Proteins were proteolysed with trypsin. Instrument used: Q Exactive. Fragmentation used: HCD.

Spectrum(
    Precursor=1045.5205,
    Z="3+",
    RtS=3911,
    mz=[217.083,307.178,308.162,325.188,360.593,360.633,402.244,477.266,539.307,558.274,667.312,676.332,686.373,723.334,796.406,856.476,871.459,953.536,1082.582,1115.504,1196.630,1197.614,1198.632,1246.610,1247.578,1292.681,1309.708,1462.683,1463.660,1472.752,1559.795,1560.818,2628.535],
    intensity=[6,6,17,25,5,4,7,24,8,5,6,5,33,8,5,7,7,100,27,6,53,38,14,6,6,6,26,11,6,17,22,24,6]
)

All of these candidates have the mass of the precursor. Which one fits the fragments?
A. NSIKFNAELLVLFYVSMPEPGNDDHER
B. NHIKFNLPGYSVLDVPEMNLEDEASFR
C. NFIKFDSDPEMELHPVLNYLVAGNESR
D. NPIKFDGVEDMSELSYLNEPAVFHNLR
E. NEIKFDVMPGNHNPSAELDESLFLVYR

Option: D; peptide: NPIKFDGVEDMSELSYLNEPAVFHNLR. Count of matched b and y ions: 0 for A, 0 for B, 0 for C, 15 for D and 0 for E.

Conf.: almost certain, 99%
Ion assignments:
217.08  internal-SE
307.18  b3-H2O
308.16  b3-NH3
325.19  b3
402.24  y3
477.27  y8²⁺
539.31  y4
558.27  b10²⁺
667.31  b12²⁺
686.37  y5
856.48  y7
871.46  b8
953.54  y8
1082.58  y9
1196.63  y10
1292.68  y11-NH3
1309.71  y11
1472.75  y12
1559.80  y13